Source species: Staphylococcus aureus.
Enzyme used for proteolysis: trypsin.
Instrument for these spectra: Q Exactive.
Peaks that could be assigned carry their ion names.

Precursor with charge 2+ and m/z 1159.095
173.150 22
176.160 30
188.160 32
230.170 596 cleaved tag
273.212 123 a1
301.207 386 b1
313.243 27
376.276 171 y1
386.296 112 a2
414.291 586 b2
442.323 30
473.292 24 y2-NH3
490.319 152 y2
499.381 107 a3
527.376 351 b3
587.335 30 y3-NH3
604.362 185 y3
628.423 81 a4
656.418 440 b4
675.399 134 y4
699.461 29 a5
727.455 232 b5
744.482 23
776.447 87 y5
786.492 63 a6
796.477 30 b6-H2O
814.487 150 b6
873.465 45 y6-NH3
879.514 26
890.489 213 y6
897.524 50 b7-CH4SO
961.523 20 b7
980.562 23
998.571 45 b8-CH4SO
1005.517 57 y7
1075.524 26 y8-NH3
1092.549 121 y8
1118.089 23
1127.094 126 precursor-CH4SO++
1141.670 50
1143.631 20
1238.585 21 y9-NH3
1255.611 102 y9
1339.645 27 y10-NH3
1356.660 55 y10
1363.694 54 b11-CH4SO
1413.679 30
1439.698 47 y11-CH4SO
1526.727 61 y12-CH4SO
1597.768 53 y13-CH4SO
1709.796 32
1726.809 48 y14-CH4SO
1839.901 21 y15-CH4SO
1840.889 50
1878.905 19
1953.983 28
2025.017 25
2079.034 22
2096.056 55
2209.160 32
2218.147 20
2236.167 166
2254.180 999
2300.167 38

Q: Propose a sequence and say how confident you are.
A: (tmt)-ALIEASM(ox)TYSDNTANNK(tmt)
Confidence: confident

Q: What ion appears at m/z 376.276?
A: The identity of the m/z 376.276 peak is y1: the last residue (K), charge 1+.

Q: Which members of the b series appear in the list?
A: b1, b2, b3, b4, b5, b6 and b7.

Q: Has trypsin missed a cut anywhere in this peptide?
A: Zero missed sites.